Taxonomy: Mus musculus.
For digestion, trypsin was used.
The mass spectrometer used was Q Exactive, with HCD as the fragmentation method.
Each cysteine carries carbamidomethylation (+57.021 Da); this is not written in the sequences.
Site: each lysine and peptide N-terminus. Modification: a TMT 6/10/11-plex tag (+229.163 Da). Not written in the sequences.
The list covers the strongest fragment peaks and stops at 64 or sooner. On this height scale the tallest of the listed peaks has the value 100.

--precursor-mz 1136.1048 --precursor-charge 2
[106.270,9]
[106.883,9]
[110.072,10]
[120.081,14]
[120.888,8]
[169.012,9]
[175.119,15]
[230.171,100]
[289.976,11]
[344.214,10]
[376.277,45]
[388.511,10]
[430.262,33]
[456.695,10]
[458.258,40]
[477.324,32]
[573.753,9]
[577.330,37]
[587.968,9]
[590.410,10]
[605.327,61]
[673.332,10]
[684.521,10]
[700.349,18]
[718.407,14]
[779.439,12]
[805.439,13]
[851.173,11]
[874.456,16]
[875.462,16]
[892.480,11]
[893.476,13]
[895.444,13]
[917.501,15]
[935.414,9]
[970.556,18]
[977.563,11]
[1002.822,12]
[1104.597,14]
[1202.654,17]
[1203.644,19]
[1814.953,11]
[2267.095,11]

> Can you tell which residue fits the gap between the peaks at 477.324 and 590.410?
gap=113.086; residue=leucine or isoleucine (L/I); residue mass=113.084

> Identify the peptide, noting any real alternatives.
NNFLSSLPEEM(ox)SSLTK [0.99]

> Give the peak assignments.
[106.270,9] ?
[106.883,9] ?
[110.072,10] ?
[120.081,14] imm F
[120.888,8] ?
[169.012,9] ?
[175.119,15] ?
[230.171,100] tag ion
[289.976,11] ?
[344.214,10] b1
[376.277,45] y1
[388.511,10] ?
[430.262,33] a2
[456.695,10] ?
[458.258,40] b2
[477.324,32] y2
[573.753,9] ?
[577.330,37] a3
[587.968,9] ?
[590.410,10] y3
[605.327,61] b3
[673.332,10] ?
[684.521,10] ?
[700.349,18] ?
[718.407,14] b4
[779.439,12] ?
[805.439,13] b5
[851.173,11] ?
[874.456,16] b6-18
[875.462,16] b6-18 iso1
[892.480,11] b6
[893.476,13] ?
[895.444,13] ?
[917.501,15] ?
[935.414,9] ?
[970.556,18] ?
[977.563,11] ?
[1002.822,12] ?
[1104.597,14] ?
[1202.654,17] y9-64
[1203.644,19] ?
[1814.953,11] ?
[2267.095,11] ?

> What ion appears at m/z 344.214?
The m/z 344.214 peak is b1, meaning the first residue (N), charge 1+.